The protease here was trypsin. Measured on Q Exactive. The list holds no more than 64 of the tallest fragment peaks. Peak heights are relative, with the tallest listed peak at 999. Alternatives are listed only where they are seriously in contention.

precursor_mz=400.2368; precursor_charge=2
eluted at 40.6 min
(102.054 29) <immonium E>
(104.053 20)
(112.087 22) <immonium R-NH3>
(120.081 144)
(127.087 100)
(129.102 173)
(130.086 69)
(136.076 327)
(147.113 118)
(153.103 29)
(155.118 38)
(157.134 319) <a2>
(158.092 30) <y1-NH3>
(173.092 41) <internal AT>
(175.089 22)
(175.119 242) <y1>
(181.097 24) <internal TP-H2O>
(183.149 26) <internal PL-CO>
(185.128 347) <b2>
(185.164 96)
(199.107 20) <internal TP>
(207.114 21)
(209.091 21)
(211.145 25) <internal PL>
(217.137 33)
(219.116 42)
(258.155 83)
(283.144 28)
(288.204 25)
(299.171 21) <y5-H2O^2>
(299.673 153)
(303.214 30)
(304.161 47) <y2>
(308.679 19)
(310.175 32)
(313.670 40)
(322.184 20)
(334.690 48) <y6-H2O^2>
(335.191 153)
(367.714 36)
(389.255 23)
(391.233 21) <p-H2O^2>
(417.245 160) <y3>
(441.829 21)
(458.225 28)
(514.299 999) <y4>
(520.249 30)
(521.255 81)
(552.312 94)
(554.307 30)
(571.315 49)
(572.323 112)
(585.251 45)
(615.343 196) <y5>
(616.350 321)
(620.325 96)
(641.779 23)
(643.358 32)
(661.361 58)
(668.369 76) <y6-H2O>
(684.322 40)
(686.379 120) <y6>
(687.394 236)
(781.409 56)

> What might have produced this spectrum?
* LATPLER: 99%

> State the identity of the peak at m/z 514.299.
Ion: y4. m/z: 514.299. Corresponds to the last 4 residues (PLER), charge 1+.